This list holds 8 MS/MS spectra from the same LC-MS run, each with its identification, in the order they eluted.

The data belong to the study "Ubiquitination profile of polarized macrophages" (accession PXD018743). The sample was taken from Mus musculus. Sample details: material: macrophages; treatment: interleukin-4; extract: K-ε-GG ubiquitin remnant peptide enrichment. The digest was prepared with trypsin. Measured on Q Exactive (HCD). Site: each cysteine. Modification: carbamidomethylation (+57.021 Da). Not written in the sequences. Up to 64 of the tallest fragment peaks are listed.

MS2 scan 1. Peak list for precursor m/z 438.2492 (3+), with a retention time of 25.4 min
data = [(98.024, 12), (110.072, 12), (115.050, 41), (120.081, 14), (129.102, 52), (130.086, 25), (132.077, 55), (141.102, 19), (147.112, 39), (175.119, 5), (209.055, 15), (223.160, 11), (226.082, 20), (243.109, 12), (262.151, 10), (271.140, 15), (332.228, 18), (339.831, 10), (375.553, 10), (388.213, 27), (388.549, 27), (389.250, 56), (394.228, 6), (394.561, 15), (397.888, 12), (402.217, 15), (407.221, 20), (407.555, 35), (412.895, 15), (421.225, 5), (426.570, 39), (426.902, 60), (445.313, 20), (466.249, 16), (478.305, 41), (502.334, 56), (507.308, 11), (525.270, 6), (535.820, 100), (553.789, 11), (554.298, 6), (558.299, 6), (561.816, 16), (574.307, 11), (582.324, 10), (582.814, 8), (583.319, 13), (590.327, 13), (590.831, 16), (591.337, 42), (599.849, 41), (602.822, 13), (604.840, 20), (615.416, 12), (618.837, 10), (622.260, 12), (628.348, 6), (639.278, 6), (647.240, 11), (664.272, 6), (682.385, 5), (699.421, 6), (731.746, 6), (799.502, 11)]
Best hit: NQDRPSLLK[GG]K
Assignment confidence: near certain
Could also be: n/a
Peak identities:
m/z 129.10: y1-H2O
m/z 130.09: y1-NH3
m/z 147.11: y1
m/z 226.08: b2-NH3
m/z 243.11: b2
m/z 389.25: y2
m/z 478.31: y7^2+
m/z 502.33: y3
m/z 535.82: y8^2+
m/z 591.34: y9-NH3^2+
m/z 599.85: y9^2+
m/z 615.42: y4
m/z 799.50: y6

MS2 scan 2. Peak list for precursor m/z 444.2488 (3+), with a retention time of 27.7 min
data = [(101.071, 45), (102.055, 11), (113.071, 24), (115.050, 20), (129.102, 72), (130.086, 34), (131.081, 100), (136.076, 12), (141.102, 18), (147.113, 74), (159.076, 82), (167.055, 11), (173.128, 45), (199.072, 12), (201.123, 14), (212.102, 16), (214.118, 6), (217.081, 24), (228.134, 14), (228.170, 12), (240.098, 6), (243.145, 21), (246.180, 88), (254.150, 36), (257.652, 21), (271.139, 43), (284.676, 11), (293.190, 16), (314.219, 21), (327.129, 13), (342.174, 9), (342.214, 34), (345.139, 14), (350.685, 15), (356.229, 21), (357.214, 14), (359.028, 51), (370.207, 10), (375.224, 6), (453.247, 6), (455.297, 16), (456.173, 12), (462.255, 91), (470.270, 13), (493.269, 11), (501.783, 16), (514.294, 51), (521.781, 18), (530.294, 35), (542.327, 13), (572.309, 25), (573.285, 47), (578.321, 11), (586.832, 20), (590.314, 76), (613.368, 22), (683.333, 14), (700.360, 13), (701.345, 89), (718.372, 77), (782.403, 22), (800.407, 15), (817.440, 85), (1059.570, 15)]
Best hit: ASLK[GG]VQQSEVK
Assignment confidence: near certain
Could also be: n/a
Peak identities:
m/z 101.07: imm Q
m/z 102.06: imm E
m/z 129.10: y1-H2O
m/z 130.09: y1-NH3
m/z 131.08: a2
m/z 147.11: y1
m/z 159.08: b2
m/z 173.13: int(SL-CO)
m/z 199.07: int(SE-H2O)
m/z 201.12: int(SL)
m/z 217.08: int(SE)
m/z 228.13: int(VQ)
m/z 228.17: y2-H2O
m/z 246.18: y2
m/z 254.15: b3-H2O
m/z 257.65: b4^2+
m/z 314.22: int(K[GG]V-CO)
m/z 327.13: int(QSE-H2O)
m/z 342.21: int(K[GG]V)
m/z 345.14: int(QSE)
m/z 350.69: y6-H2O^2+
m/z 356.23: int(LK[GG])
m/z 357.21: y3-H2O
m/z 375.22: y3
m/z 455.30: int(LK[GG]V)
m/z 462.26: y4
m/z 470.27: int(K[GG]VQ)
m/z 514.29: b4
m/z 521.78: y8-NH3^2+
m/z 530.29: y8^2+
m/z 542.33: int(SLK[GG]V)
m/z 572.31: y5-H2O
m/z 573.29: y5-NH3
m/z 578.32: y9-NH3^2+
m/z 586.83: y9^2+
m/z 590.31: y5
m/z 613.37: b5
m/z 700.36: y6-H2O
m/z 701.35: y6-NH3
m/z 718.37: y6
m/z 800.41: y7-NH3
m/z 817.44: y7
m/z 1059.57: y8

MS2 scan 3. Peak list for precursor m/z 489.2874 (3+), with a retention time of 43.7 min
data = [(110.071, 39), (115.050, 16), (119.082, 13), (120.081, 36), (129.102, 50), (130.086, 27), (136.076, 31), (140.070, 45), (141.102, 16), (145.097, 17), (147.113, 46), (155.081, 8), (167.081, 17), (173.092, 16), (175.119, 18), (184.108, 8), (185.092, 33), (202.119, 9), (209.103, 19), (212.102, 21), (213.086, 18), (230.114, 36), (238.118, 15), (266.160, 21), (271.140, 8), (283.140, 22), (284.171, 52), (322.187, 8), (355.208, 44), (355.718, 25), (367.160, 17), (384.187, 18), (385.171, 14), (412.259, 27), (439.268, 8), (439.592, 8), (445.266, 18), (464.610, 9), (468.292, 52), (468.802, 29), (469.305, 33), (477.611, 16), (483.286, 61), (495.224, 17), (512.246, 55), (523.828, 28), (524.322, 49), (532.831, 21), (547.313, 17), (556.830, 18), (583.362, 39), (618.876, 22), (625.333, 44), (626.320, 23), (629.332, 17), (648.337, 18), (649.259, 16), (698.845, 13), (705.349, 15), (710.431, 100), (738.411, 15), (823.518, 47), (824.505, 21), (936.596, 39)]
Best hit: QTATQLLK[GG]LAHK
Assignment confidence: near certain
Could also be: n/a
Peak identities:
m/z 110.07: imm H
m/z 129.10: y1-H2O
m/z 130.09: y1-NH3
m/z 145.10: int(TA-CO)
m/z 147.11: y1
m/z 155.08: int(TA-H2O)
m/z 173.09: int(TA)
m/z 202.12: a2
m/z 209.10: int(AH)
m/z 212.10: b2-H2O
m/z 213.09: b2-NH3
m/z 230.11: b2
m/z 266.16: y2-H2O
m/z 283.14: b3-H2O
m/z 284.17: y2
m/z 322.19: int(LAH)
m/z 355.21: y3
m/z 355.72: y5^2+
m/z 384.19: b4-H2O
m/z 385.17: b4-NH3
m/z 412.26: y6^2+
m/z 468.29: y4
m/z 468.80: y7^2+
m/z 469.31: y7^2+ iso1
m/z 483.29: precursor-H2O^3+
m/z 512.25: b5-H2O
m/z 524.32: y8-NH3^2+
m/z 532.83: y8^2+
m/z 583.36: y9^2+
m/z 618.88: y10^2+
m/z 625.33: b6-H2O
m/z 626.32: b6-NH3
m/z 710.43: y5
m/z 738.41: b7-H2O
m/z 823.52: y6
m/z 936.60: y7

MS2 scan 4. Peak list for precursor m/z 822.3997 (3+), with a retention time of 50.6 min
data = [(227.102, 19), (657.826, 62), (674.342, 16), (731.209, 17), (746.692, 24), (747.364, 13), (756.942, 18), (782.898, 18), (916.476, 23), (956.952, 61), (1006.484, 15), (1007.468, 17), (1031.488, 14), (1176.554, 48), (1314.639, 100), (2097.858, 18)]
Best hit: IGGPEVTSCHLPWDK[GG]TETAPR
Assignment confidence: very likely
Could also be: n/a
Peak identities:
m/z 227.10: int(PE)
m/z 657.83: y10^2+
m/z 674.34: y6
m/z 746.69: y18^3+
m/z 782.90: y12^2+
m/z 916.48: y7
m/z 956.95: y15^2+
m/z 1006.48: y16^2+
m/z 1176.55: y20^2+
m/z 1314.64: y10

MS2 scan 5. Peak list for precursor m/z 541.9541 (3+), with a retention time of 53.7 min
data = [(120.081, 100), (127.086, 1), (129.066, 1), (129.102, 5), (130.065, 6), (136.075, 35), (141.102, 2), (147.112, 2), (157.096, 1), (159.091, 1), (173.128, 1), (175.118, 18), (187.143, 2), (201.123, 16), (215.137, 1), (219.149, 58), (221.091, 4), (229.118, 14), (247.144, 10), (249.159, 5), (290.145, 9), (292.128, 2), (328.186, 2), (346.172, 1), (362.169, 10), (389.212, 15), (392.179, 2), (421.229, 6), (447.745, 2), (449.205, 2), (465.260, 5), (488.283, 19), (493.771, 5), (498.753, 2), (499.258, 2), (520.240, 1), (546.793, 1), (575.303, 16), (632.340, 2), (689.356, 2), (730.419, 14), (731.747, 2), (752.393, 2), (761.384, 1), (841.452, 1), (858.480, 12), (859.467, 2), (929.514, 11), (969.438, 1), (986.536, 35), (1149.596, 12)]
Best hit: FVDLYGAQK[GG]VVDR
Assignment confidence: near certain
Could also be: n/a
Peak identities:
m/z 120.08: imm F
m/z 129.07: int(GA)
m/z 136.08: imm Y
m/z 175.12: y1
m/z 201.12: int(DL-CO)
m/z 219.15: a2
m/z 221.09: int(YG)
m/z 229.12: int(DL)
m/z 247.14: b2
m/z 290.15: y2
m/z 292.13: int(YGA)
m/z 328.19: int(VDL)
m/z 362.17: b3
m/z 389.21: y3
m/z 392.18: int(DLY)
m/z 421.23: y6-NH3^2+
m/z 449.21: int(DLYG)
m/z 465.26: y7^2+
m/z 488.28: y4
m/z 493.77: y8^2+
m/z 499.26: int(GAQK[GG])
m/z 575.30: y9^2+
m/z 689.36: y11^2+
m/z 730.42: y5
m/z 841.45: y6-NH3
m/z 858.48: y6
m/z 929.51: y7
m/z 986.54: y8
m/z 1149.60: y9

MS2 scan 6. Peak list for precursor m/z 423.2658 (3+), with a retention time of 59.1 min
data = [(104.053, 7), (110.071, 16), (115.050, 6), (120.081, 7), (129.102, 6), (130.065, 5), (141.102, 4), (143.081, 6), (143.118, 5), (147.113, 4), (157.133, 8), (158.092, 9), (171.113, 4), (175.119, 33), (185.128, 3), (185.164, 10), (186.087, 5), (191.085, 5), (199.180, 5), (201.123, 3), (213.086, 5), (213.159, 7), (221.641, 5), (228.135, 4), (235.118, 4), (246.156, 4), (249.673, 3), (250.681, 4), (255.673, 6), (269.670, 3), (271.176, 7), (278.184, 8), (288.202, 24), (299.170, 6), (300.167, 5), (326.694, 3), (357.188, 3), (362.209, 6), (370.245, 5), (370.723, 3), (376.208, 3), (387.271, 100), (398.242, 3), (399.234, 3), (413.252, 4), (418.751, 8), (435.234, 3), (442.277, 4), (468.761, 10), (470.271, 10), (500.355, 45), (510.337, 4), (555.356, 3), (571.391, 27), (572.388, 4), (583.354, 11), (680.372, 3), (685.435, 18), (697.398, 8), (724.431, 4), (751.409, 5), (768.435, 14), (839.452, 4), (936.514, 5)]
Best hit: GK[GG]GLLNAIVIR
Assignment confidence: near certain
Could also be: n/a
Peak identities:
m/z 143.12: int(GL-CO)
m/z 157.13: int(AI-CO)
m/z 158.09: y1-NH3
m/z 171.11: int(GL)
m/z 175.12: y1
m/z 185.13: int(AI)
m/z 185.16: int(IV-CO)
m/z 186.09: int(NA)
m/z 213.16: int(IV)
m/z 228.14: int(LN)
m/z 250.68: y4^2+
m/z 271.18: y2-NH3
m/z 288.20: y2
m/z 299.17: int(LNA)
m/z 300.17: b2
m/z 357.19: b3
m/z 370.25: y3-NH3
m/z 376.21: b7-NH3^2+
m/z 387.27: y3
m/z 398.24: int(GLLN)
m/z 413.25: int(K[GG]GL)
m/z 442.28: a4
m/z 470.27: b4
m/z 500.36: y4
m/z 571.39: y5
m/z 583.35: b5
m/z 680.37: b6-NH3
m/z 685.44: y6
m/z 697.40: b6
m/z 751.41: b7-NH3
m/z 768.44: b7

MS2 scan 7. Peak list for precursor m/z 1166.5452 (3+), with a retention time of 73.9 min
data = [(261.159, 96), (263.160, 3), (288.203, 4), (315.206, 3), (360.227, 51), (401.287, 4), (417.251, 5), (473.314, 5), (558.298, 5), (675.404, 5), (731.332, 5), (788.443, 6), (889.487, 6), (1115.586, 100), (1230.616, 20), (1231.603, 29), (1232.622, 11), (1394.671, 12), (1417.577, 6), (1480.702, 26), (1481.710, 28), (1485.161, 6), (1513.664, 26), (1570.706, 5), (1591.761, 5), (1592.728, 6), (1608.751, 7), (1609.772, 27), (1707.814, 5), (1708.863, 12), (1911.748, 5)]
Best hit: LFVIGGGPDDNTCSDK[GG]VQSYDPETNSWLLR
Assignment confidence: very likely
Could also be: n/a
Peak identities:
m/z 261.16: b2
m/z 288.20: y2
m/z 360.23: b3
m/z 401.29: y3
m/z 417.25: int(FVIG)
m/z 473.31: b4
m/z 558.30: y9^2+
m/z 788.44: y6
m/z 889.49: y7
m/z 1115.59: y9
m/z 1230.62: y10
m/z 1480.70: y12
m/z 1481.71: y12 iso1
m/z 1591.76: y13-NH3
m/z 1608.75: y13
m/z 1707.81: y14

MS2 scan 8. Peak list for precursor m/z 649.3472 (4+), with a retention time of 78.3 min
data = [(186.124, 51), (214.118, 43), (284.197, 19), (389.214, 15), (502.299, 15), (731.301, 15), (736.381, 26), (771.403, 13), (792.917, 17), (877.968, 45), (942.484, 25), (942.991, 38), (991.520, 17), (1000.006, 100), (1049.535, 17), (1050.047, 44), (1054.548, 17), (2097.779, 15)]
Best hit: LGIVNVDEAVLHFK[GG]EWQLNQK
Assignment confidence: very likely
Could also be: n/a
Peak identities:
m/z 186.12: int(VN-CO)
m/z 214.12: int(VN)
m/z 284.20: b3
m/z 389.21: y3
m/z 502.30: y4
m/z 736.38: y10^2+
m/z 792.92: y11^2+
m/z 877.97: y13^2+
m/z 942.48: y14^2+
m/z 942.99: y14^2+ iso1
m/z 1000.01: y15^2+
m/z 1049.54: y16^2+